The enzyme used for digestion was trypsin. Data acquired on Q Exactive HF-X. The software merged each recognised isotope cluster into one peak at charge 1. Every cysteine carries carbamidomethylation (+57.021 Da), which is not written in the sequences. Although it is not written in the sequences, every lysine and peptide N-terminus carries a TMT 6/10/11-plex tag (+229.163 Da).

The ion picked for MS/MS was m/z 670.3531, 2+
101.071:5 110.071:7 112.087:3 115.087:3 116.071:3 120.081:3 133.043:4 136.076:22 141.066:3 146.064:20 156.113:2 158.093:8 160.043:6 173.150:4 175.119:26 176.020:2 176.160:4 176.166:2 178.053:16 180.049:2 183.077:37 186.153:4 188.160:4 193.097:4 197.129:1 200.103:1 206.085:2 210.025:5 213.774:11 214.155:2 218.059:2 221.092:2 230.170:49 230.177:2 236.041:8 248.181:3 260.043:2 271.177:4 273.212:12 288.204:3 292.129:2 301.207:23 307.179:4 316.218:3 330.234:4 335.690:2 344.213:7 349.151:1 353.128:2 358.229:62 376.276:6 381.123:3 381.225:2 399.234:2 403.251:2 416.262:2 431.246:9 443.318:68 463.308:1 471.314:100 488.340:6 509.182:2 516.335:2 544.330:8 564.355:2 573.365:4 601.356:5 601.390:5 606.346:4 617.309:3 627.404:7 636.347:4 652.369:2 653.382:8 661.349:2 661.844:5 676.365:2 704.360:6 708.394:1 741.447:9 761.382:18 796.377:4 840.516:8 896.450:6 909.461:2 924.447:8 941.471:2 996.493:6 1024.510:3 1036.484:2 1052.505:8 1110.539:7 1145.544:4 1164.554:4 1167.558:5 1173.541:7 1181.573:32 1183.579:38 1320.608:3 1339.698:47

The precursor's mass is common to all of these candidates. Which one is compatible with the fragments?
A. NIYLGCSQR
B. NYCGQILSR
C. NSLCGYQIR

Candidate C, NSLCGYQIR. In terms of matched b and y ions, the counts are 3 for A, 3 for B and 14 for C.

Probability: 0.99
Assigned peaks: [(230.170, "whole tag"), (1339.698, "parent"), (175.119, "y1"), (136.076, "imm Y"), (761.382, "b5"), (431.246, "b2"), (1052.505, "b7"), (158.093, "y1-NH3"), (924.447, "b6"), (544.330, "b3"), (344.213, "b1"), (896.450, "a6"), (704.360, "b4"), (996.493, "y8"), (661.844, "parent-NH3^2"), (101.071, "imm Q"), (796.377, "y6"), (636.347, "y5"), (133.043, "imm C(cam)"), (271.177, "y2-NH3"), (316.218, "a1"), (1024.510, "a7"), (288.204, "y2"), (112.087, "imm R-NH3"), (403.251, "a2"), (516.335, "a3"), (416.262, "y3"), (661.349, "parent-H2O^2"), (909.461, "y7"), (676.365, "a4"), (399.234, "y3-NH3")]